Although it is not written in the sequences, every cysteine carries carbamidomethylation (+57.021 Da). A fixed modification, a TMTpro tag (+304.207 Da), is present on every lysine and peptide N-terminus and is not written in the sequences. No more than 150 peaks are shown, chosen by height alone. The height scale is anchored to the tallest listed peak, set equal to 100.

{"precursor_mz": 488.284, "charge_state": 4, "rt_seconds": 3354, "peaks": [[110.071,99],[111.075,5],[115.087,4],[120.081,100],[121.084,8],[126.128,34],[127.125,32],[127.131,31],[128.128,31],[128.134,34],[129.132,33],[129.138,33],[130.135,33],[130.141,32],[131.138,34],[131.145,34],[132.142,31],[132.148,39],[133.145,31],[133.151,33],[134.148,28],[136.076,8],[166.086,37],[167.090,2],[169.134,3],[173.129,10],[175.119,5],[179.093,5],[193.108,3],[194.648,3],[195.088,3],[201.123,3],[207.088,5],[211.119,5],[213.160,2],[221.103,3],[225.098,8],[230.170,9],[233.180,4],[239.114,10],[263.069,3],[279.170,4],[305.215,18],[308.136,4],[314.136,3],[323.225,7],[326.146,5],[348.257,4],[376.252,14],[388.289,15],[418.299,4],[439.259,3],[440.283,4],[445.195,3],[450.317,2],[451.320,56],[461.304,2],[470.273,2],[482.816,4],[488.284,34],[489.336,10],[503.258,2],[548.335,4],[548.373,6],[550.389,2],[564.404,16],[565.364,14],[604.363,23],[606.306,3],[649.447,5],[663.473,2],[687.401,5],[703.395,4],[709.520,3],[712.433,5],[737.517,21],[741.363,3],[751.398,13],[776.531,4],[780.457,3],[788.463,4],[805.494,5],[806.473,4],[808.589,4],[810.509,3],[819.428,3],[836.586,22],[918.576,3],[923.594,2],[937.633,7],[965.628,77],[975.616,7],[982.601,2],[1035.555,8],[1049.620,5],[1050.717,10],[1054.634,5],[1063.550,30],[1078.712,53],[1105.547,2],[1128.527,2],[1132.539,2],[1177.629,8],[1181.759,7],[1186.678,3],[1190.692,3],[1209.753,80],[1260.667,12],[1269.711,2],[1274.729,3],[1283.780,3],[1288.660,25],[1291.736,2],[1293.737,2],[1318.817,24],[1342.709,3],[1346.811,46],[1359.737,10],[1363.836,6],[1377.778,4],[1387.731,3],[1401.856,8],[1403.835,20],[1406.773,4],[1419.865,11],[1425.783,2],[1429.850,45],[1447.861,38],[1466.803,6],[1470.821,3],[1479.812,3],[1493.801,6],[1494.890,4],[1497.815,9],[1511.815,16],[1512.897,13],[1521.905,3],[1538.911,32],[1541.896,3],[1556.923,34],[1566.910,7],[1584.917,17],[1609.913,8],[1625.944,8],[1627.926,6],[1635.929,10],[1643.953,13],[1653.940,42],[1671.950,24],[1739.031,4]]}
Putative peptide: KVEIMHTHSLF, secure
PTMs: only the fixed ones
Molecular formula: C77[13C]14H146N18[15N]4O22S
Calculated monoisotopic mass: 1949.1054 Da
Backbone bonds with an ion: 10 of 10
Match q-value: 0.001
Source protein: Neurobeachin (Nbea, A0A8I6AP41)
Location: 773-783
Taxon: Rattus norvegicus
Measured neutral mass: 1949.107 Da
Peptide ends: one end was not made by the enzyme
Order not fixed by the main ion series: none
Annotation:
Imm-H	110.071
Imm-H isotope	111.075
Imm-F	120.081
Imm-F isotope	121.084
tag reporter	126.128
tag reporter	127.125
tag reporter	127.131
tag reporter	128.128
tag reporter	128.134
tag reporter	129.132
tag reporter	129.138
tag reporter	130.135
tag reporter	130.141
tag reporter	131.138
tag reporter	131.145
tag reporter	132.142
tag reporter	132.148
tag reporter	133.145
tag reporter	133.151
tag reporter	134.148
y1	166.086
y1 isotope	167.090
int SL-CO	173.129
int SL	201.123
int HS-H2O	207.088
int HT-CO	211.119
int HT-H2O	221.103
int HS	225.098
int HT	239.114
y2	279.170
tag ion	305.215
int THS-H2O	308.136
int THS	326.146
prec⁴⁺	488.284
y4	503.258
a1	709.520
b1	737.517
y6	741.363
a2	808.589
b2	836.586
a3	937.633
b3	965.628
a4	1050.717
b4	1078.712
a5	1181.759
b5	1209.753
a6	1318.817
b6	1346.811
a7	1419.865
b7-H2O	1429.850
b7	1447.861
a8	1556.923
b8-H2O	1566.910
b8	1584.917
a9	1643.953
b9-H2O	1653.940
b9	1671.950

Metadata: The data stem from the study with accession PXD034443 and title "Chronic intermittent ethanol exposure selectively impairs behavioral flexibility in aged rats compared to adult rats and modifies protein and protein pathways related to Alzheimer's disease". Sample source (organism): Rattus norvegicus. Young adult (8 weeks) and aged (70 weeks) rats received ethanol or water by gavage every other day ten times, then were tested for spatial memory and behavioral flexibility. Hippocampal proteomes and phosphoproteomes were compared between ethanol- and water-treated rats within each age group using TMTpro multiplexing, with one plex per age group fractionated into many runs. Digestion enzyme: trypsin. Acquisition was done on Q Exactive HF.